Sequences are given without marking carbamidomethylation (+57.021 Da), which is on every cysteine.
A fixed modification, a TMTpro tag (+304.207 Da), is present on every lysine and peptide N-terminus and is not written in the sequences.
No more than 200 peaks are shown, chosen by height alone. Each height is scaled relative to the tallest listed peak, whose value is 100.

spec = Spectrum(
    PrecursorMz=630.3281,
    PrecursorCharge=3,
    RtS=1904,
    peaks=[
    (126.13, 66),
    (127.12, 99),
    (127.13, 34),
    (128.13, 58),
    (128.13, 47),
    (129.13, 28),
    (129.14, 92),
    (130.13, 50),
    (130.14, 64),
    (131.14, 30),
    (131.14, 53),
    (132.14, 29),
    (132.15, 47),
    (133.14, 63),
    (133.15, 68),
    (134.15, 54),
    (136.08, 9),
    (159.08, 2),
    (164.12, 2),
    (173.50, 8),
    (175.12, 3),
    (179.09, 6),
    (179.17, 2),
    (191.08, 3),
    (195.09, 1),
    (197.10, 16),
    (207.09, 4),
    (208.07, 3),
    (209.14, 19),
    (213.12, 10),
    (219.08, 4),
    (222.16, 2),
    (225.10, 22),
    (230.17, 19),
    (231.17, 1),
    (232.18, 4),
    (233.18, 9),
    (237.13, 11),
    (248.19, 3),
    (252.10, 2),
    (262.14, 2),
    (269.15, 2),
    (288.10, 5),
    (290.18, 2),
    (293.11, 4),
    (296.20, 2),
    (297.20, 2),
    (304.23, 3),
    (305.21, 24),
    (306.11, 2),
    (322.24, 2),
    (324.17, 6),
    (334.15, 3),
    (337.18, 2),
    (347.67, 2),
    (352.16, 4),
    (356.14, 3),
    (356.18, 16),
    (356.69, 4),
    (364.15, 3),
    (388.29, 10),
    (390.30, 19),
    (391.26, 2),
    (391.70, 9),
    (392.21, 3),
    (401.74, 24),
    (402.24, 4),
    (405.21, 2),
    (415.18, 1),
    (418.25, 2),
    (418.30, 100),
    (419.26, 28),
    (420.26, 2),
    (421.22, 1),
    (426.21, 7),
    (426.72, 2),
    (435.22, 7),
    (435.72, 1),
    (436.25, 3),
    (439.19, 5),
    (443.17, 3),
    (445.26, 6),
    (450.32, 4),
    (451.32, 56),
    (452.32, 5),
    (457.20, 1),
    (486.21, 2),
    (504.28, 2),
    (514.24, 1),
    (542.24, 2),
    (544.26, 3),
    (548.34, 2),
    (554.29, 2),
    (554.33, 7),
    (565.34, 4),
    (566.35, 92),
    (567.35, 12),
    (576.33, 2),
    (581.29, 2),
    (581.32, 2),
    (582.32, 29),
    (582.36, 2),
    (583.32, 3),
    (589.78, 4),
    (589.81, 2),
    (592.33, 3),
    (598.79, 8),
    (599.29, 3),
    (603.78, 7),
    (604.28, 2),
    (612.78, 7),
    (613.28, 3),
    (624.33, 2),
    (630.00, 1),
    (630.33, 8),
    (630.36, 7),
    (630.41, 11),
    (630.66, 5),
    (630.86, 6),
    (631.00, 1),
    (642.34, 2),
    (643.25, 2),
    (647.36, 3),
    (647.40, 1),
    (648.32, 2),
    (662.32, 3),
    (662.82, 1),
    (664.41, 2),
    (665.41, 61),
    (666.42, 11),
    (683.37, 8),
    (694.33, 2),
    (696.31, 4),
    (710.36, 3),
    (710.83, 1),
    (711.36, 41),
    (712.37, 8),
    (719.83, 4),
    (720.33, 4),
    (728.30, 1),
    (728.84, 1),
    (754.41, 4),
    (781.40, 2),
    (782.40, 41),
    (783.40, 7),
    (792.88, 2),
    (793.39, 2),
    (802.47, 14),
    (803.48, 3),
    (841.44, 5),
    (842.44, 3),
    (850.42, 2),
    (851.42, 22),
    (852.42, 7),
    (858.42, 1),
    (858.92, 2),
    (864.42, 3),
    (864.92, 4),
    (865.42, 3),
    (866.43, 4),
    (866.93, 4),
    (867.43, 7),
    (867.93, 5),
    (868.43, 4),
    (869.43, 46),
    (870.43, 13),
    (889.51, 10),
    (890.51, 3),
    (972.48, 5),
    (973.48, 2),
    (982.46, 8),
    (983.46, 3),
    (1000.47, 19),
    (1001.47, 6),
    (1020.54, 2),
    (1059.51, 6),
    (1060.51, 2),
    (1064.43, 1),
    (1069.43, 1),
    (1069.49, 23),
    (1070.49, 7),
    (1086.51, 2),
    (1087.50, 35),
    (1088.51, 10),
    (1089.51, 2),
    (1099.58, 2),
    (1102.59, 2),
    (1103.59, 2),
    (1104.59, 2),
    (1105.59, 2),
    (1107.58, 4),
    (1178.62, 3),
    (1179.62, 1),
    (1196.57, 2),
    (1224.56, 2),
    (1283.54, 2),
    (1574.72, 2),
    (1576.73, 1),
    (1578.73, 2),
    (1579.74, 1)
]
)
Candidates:
- NYEASMSHVDK (confidence 0.99)
Formula: C69[13C]14H131N17[15N]4O26S; Bond coverage: 10 of 10; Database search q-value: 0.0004; Protein: Inositol polyphosphate-5-phosphatase A (Inpp5a, D3ZZX1); Measured neutral mass: 1887.962 Da; Residues the ladder does not order: none
Peak annotations: reporter ion at 126.13, reporter ion at 127.12, reporter ion at 127.13, reporter ion at 128.13, reporter ion at 128.13, reporter ion at 129.13, reporter ion at 129.14, reporter ion at 130.13, reporter ion at 130.14, reporter ion at 131.14, reporter ion at 131.14, reporter ion at 132.14, reporter ion at 132.15, reporter ion at 133.14, reporter ion at 133.15, reporter ion at 134.15, imm(Y) at 136.08, internal-AS at 159.08, internal-SM-CO at 191.08, internal-SH-CO at 197.10, internal-SH-H2O at 207.09, internal-HV-CO at 209.14, internal-SM at 219.08, internal-SH at 225.10, internal-HV at 237.13, internal-SMS-H2O at 288.10, internal-YE at 293.11, intact tag at 305.21, internal-SMS at 306.11, internal-SHV at 324.17, internal-HVD at 352.16, internal-MSH at 356.14, internal-YEA at 364.15, a1 at 391.26, y4(2+) at 401.74, y4(2+)+i at 402.24, b1 at 419.26, b1+i at 420.26, y5-H2O(2+) at 436.25, internal-SHVD at 439.19, internal-SMSH at 443.17, y5(2+) at 445.26, y1 at 451.32, y1+i at 452.32, y2-H2O at 548.34, y7(2+) at 554.29, a2 at 554.33, y2 at 566.35, y2+i at 567.35, b2 at 582.32, b2+i at 583.32, y8(2+) at 589.81, b8-H2O(2+) at 603.78, b8-H2O(2+)+i at 604.28, b8(2+) at 612.78, b8(2+)+i at 613.28, precursor-H2O(3+) at 624.33, precursor(3+) at 630.33, precursor(3+)+i at 630.66, precursor(3+)+2i at 631.00, y3-H2O at 647.40, b9(2+) at 662.32, b9(2+)+i at 662.82, y3 at 665.41, y3+i at 666.42, a3 at 683.37, b3-NH3 at 694.33, b10-H2O(2+) at 710.83, b3 at 711.36, b3+i at 712.37, b10(2+) at 719.83, b10(2+)+i at 720.33, a4 at 754.41, b4 at 782.40, b4+i at 783.40, y4 at 802.47, y4+i at 803.48, a5 at 841.44, a5+i at 842.44, b5-H2O at 851.42, b5-H2O+i at 852.42, b5 at 869.43, b5+i at 870.43, y5 at 889.51, y5+i at 890.51, a6 at 972.48, a6+i at 973.48, b6-H2O at 982.46, b6-H2O+i at 983.46, b6 at 1000.47, b6+i at 1001.47, y6 at 1020.54, a7 at 1059.51, a7+i at 1060.51, b7-H2O at 1069.49, b7-H2O+i at 1070.49, b7 at 1087.50, b7+i at 1088.51, b7+2i at 1089.51, y7 at 1107.58, y8 at 1178.62, y8+i at 1179.62, a8 at 1196.57, b8 at 1224.56

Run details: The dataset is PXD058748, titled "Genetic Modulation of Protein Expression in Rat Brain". The sample was taken from Rattus norvegicus. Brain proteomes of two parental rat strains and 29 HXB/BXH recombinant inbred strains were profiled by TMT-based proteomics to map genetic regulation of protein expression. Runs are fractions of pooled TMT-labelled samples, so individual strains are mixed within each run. The sample was digested using trypsin. Note that the data were acquired on Orbitrap Fusion with HCD fragmentation.